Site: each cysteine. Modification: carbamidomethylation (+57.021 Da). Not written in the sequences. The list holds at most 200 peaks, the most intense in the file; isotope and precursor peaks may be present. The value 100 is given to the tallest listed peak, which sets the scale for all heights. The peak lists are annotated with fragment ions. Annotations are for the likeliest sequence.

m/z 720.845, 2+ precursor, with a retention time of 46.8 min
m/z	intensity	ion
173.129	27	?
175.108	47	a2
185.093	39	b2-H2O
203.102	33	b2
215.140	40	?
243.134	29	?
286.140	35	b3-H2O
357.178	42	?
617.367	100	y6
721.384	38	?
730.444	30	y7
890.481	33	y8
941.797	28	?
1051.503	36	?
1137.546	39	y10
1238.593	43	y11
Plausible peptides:
* TTTSCCLGTQLAK, probable, 90%
Modified residues: only the fixed ones; Elemental formula: C57H101N17O22S2; Theoretical neutral mass: 1439.6749 Da; Bonds covered: 5 of 12; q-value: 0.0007; Measured neutral mass: 1439.675 Da; Residues the ladder does not order: S4-C5, G8-K13

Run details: The proteins underwent trypsin digestion. Instrument = Q Exactive.